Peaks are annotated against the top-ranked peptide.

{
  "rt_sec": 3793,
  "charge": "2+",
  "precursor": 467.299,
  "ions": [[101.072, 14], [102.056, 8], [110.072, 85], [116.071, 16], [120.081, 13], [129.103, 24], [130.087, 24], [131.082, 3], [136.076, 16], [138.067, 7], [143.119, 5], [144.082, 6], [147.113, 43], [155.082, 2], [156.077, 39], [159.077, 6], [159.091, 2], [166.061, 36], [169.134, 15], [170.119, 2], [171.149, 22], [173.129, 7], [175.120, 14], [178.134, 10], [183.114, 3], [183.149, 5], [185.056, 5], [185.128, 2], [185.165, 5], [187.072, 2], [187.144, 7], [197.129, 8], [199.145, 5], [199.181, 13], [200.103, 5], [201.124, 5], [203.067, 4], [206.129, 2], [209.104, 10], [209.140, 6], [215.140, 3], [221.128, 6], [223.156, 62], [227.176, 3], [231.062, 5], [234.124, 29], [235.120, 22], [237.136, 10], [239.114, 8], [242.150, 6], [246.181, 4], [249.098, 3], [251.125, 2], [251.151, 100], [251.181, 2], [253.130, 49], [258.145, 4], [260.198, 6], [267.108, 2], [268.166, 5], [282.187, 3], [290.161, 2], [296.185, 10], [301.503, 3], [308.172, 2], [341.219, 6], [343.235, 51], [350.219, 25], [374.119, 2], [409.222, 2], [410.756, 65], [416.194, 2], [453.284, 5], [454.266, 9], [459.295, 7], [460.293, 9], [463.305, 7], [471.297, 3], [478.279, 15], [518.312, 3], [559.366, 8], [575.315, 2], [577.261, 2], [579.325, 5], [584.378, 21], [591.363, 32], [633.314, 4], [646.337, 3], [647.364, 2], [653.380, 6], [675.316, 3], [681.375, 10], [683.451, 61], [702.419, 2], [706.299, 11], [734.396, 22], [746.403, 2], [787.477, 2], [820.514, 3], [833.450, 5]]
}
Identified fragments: 101.072 [imm. Q]; 110.072 [imm. H]; 129.103 [y(1)-H2O+]; 130.087 [y(1)-NH3+]; 147.113 [y(1)+]; 169.134 [internal PV-CO]; 197.129 [internal PV]; 209.140 [internal HV-CO]; 223.156 [a(2)+]; 237.136 [internal HV]; 242.150 [internal LQ]; 246.181 [y(2)+]; 251.151 [b(2)+]; 296.185 [b(5)++]; 341.219 [internal VLQ]; 343.235 [y(3)+]; 350.219 [b(3)+]; 410.756 [y(7)++]; 453.284 [y(4)-H2O+]; 454.266 [y(4)-NH3+]; 463.305 [b(4)+]; 471.297 [y(4)+]; 478.279 [internal HVLQ]; 584.378 [y(5)+]; 591.363 [b(5)+]; 683.451 [y(6)+]; 787.477 [b(7)+]
Rank 1: LHVLQPVK
ID confidence: secure
Modifications: none
Elemental formula: C44H76N12O10
Calculated monoisotopic mass: 932.5807 Da
Intensity explained: 56%
Order not fixed by the main ion series: none

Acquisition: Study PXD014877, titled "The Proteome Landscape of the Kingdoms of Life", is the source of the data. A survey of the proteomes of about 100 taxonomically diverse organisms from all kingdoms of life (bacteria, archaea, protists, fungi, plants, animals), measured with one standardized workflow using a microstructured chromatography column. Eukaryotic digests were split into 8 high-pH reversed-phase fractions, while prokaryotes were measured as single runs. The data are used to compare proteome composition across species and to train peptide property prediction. The sample: organism: Gallus gallus; fraction: high-pH fraction 7. Proteolysis: trypsin. Acquisition: HCD on Q Exactive.